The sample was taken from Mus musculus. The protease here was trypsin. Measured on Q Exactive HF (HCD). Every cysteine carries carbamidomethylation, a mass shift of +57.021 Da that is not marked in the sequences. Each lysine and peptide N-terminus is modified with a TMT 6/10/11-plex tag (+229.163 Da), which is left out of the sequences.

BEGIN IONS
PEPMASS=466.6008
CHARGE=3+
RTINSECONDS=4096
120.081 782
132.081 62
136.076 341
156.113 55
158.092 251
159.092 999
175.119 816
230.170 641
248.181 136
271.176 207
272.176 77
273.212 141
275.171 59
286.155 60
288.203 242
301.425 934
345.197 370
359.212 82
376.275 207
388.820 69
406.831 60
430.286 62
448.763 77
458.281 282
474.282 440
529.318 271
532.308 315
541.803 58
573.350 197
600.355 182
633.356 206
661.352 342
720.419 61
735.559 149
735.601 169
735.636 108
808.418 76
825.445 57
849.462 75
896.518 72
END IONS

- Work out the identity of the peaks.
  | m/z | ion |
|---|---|
| 120.08 | imm(F) |
| 136.08 | imm(Y) |
| 158.09 | y(1)-NH3 |
| 159.09 | imm(W) |
| 175.12 | y(1) |
| 230.17 | intact tag |
| 271.18 | y(2)-NH3 |
| 275.17 | b(2)^2+ |
| 286.16 | int VW |
| 288.20 | y(2) |
| 474.28 | y(3) |
| 532.31 | b(2)-NH3 |
| 573.35 | y(4) |
| 661.35 | b(3)-NH3 |
| 720.42 | y(5) |
| 808.42 | b(4)-NH3 |
| 825.45 | b(4) |
| 849.46 | y(6) |

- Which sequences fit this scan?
  1. YREFVWLR | 99%

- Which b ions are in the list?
  b2 and b4.